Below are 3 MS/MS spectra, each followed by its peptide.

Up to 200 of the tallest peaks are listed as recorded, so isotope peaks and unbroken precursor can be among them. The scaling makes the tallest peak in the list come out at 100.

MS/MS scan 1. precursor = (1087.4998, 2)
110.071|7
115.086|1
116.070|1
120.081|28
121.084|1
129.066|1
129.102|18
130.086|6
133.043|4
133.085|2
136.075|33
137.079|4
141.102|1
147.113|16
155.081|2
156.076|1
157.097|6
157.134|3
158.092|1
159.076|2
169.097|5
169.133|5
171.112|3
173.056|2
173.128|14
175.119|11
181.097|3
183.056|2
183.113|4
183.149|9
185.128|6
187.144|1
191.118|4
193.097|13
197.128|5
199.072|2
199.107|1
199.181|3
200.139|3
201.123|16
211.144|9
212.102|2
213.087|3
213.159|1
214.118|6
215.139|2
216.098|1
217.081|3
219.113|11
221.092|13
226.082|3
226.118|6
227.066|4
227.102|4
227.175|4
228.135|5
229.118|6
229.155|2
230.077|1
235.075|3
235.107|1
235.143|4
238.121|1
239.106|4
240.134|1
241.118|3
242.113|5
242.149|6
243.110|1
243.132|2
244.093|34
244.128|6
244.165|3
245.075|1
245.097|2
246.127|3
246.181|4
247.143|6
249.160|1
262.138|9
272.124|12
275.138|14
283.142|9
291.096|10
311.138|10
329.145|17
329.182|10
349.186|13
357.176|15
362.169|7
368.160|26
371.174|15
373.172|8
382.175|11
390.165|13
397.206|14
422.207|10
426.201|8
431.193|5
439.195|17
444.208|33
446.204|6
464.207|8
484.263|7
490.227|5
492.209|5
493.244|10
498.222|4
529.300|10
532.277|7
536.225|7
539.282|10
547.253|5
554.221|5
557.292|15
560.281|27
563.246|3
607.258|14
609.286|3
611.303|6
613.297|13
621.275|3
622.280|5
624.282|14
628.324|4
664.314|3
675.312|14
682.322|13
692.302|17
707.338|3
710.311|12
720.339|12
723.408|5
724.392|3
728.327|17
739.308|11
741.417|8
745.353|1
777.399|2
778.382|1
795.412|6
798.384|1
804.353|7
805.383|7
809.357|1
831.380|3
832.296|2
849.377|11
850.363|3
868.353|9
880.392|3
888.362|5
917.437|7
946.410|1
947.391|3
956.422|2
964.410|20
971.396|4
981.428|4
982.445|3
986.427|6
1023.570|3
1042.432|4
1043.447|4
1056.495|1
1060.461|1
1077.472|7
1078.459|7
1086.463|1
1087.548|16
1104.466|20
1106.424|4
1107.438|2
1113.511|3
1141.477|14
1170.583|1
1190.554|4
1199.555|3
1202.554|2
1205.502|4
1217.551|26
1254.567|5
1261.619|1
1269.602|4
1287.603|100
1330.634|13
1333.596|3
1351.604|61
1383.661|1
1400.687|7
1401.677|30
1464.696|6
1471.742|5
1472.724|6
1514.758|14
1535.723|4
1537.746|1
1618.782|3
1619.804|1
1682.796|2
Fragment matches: {"147.113": "y1 +K", "246.181": "y2 +V", "624.282": "y5 +C[Carbamidomethyl]M[Oxidation]A", "739.308": "y6 +D", "868.353": "y7 +E", "981.428": "y8 +L", "1141.477": "y9 +C[Carbamidomethyl]", "1351.604": "y11 +PL", "1464.696": "y12 +L", "1535.723": "y13 +A", "1682.796": "y14 +F", "173.056": "b2 +DG", "272.124": "b3 +V", "329.145": "b4 +G", "492.209": "b5 +Y", "710.311": "b7 +FA", "129.102": "y1-H2O", "130.086": "y1-NH3", "229.155": "y2-NH3", "560.281": "y5-CH4SO", "607.258": "y5-NH3", "675.312": "y6-CH4SO", "804.353": "y7-CH4SO", "917.437": "y8-CH4SO", "964.410": "y8-NH3", "1077.472": "y9-CH4SO", "1190.554": "y10-CH4SO", "1287.603": "y11-CH4SO", "1333.596": "y11-H2O", "1400.687": "y12-CH4SO", "311.138": "b4-H2O", "692.302": "b7-H2O", "805.383": "b8-H2O", "244.128": "a3", "682.322": "a7", "214.118": "int(GVG)", "368.160": "int(GYF)", "371.174": "int(PLC[Carbamidomethyl])", "382.175": "int(YFA)", "439.195": "int(GYFA)", "613.297": "int(PLC[Carbamidomethyl]LE)", "728.327": "int(PLC[Carbamidomethyl]LED)", "120.081": "immonium F", "133.043": "immonium C(cam)", "136.075": "immonium Y", "121.084": "immonium F 13C", "137.079": "immonium Y 13C"}
Proposed peptides:
1) DGVGYFALPLC[Carbamidomethyl]LEDC[Carbamidomethyl]M[Oxidation]AVK - confident, 99%
Formula: C95H148N22O30S3 | Share of listed intensity explained: 43% | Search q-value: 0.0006 | Observed mass: 2172.985 Da

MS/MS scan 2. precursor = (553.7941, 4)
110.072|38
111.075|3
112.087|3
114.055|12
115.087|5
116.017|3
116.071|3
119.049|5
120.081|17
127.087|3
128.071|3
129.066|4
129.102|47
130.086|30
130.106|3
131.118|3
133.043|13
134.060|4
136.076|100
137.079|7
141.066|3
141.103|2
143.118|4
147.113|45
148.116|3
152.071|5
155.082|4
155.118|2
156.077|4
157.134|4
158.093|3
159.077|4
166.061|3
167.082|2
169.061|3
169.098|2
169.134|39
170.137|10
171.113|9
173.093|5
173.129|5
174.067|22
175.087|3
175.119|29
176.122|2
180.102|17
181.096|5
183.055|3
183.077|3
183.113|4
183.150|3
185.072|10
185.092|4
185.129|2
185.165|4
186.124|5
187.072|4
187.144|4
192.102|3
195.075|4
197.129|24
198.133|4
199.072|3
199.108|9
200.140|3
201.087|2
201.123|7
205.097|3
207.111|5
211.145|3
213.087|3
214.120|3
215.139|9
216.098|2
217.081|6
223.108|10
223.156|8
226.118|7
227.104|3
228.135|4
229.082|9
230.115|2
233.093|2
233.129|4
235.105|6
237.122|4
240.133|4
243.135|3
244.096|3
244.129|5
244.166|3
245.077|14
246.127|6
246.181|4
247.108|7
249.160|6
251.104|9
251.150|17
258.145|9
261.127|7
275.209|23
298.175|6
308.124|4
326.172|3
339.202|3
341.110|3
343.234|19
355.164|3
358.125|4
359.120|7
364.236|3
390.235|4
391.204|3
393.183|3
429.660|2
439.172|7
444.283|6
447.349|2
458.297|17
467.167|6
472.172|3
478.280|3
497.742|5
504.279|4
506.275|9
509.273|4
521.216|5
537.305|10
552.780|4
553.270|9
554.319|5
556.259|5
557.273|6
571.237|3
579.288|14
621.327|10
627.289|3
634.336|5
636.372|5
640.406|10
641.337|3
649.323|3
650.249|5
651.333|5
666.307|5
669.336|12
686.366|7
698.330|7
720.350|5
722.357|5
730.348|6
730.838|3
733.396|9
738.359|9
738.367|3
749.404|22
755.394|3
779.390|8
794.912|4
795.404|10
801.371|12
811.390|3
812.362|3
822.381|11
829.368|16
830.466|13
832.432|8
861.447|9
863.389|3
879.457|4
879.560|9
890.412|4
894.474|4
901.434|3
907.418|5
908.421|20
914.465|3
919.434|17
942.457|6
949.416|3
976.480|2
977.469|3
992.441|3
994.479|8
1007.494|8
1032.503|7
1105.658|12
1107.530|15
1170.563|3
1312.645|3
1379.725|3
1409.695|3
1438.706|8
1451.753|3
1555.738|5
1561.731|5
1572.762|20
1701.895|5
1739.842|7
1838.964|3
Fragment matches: {"147.113": "y1 +K", "246.181": "y2 +V", "343.234": "y3 +P", "444.283": "y4 +T", "640.406": "y6 +PV", "1451.753": "y13", "794.912": "y14++ +H", "1701.895": "y15 +L", "1838.964": "y16 +H", "261.127": "b2 +LM[Oxidation]", "722.357": "b12++", "1572.762": "b13 +E", "557.273": "b14+++ +P", "129.102": "y1-H2O", "130.086": "y1-NH3", "197.129": "b2-CH4SO", "649.323": "b11-H2O++", "1379.725": "b12-CH4SO", "1555.738": "b13-NH3", "233.129": "a2", "110.072": "immonium H", "112.087": "immonium R-NH3", "111.075": "immonium H 13C", "130.106": "y1-H2O 13C", "148.116": "y1 13C", "198.133": "b2-CH4SO 13C"}
Proposed peptides:
1) LM[Oxidation]LHLHADRDPQEPVTPVK - probable, 90%
Formula: C97H158N28O29S | Share of listed intensity explained: 20% | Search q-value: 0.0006 | Observed mass: 2211.147 Da

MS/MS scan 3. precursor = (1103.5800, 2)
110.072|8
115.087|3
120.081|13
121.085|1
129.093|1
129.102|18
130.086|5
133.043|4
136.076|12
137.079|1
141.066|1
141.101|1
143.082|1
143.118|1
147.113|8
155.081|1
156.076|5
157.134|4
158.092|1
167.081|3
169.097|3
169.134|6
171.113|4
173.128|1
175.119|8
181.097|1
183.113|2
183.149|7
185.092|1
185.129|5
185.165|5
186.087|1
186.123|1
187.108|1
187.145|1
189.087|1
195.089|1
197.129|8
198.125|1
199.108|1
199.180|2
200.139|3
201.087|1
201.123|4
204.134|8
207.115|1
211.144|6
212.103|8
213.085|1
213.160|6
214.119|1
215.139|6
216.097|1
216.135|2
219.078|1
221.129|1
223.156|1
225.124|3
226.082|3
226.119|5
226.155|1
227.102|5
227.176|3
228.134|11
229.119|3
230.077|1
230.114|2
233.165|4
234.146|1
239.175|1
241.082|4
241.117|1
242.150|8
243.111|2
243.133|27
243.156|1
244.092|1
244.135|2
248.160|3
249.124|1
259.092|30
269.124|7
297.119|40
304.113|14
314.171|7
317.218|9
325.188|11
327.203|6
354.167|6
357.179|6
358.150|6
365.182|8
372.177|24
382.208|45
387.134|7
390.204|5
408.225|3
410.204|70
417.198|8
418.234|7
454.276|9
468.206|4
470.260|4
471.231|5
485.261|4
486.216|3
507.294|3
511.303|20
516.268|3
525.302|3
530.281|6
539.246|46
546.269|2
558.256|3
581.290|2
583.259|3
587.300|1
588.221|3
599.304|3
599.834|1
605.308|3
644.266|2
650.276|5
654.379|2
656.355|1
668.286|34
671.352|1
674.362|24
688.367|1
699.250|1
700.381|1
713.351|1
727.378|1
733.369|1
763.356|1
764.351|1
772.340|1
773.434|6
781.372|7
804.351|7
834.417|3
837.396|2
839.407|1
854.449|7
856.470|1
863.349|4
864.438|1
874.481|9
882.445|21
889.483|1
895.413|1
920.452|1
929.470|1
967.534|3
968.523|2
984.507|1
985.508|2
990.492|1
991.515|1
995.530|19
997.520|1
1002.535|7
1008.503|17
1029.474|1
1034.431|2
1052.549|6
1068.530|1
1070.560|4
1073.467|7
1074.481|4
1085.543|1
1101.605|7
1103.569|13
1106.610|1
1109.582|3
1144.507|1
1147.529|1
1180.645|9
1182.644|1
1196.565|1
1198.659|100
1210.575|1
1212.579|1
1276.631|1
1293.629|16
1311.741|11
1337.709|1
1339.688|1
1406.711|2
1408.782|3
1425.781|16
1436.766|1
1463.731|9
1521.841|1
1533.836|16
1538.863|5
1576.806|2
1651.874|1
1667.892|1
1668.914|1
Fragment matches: {"147.113": "y1 +K", "204.134": "y2 +G", "317.218": "y3 +L", "454.276": "y4 +H", "511.303": "y5 +G", "674.362": "y6 +Y", "773.434": "y7 +V", "874.481": "y8 +T", "1002.535": "y9 +Q", "1101.605": "y10 +V", "1198.659": "y11 +P", "599.834": "y11++", "1311.741": "y12 +I", "1425.781": "y13 +N", "1538.863": "y14 +L", "226.082": "b2 +[Gln->pyro-Glu]-QN", "297.119": "b3 +A", "410.204": "b4 +L", "539.246": "b5 +E", "668.286": "b6 +E", "781.372": "b7 +L", "895.413": "b8 +N", "1008.503": "b9 +I", "129.102": "y1-H2O", "130.086": "y1-NH3", "186.123": "y2-H2O", "187.108": "y2-NH3", "856.470": "y8-H2O", "985.508": "y9-NH3", "1180.645": "y11-H2O", "1521.841": "y14-NH3", "650.276": "b6-H2O", "763.356": "b7-H2O", "764.351": "b7-NH3", "990.492": "b9-H2O", "269.124": "a3", "382.208": "a4", "143.118": "int(LG-CO)", "157.134": "int(AL-CO)", "158.092": "int(NA-CO)", "169.134": "int(PV-CO)", "171.113": "int(LG)", "173.128": "int(TV-CO)", "183.113": "int(TV-H2O)", "183.149": "int(IP-CO)", "185.129": "int(AL)", "186.087": "int(NA)", "195.089": "int(GH)", "197.129": "int(PV)", "200.139": "int(LN-CO)", "201.123": "int(TV)", "211.144": "int(IP)", "212.103": "int(QT-H2O)", "215.139": "int(LE-CO)", "225.124": "int(LE-H2O)", "228.134": "int(LN)", "230.114": "int(QT)", "241.082": "int(EE-H2O)", "243.133": "int(LE)", "259.092": "int(EE)", "314.171": "int(ALE)", "325.188": "int(NIP)", "354.167": "int(LEE-H2O)", "357.179": "int(ELN)", "358.150": "int(YGH)", "372.177": "int(LEE)", "470.260": "int(ELNI)", "485.261": "int(LEEL)", "486.216": "int(EELN)", "525.302": "int(PVQTV)", "688.367": "int(PVQTVY)", "110.072": "immonium H", "136.076": "immonium Y", "137.079": "immonium Y 13C", "244.135": "int(LE) 13C"}
Proposed peptides:
1) [Gln->pyro-Glu]-QNALEELNIPVQTVYGHLGK - confident, 99%
Formula: C99H156N26O31 | Share of listed intensity explained: 66% | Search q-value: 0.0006 | Observed mass: 2205.145 Da

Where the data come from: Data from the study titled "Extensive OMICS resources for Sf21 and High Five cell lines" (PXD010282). The study covers Spodoptera frugiperda and Trichoplusia ni. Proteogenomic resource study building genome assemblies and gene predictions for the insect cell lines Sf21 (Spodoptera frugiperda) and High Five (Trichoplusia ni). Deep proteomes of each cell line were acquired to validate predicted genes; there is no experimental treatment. The digesting enzyme was trypsin. Charge deconvolution was applied to those fragments whose charge was readable.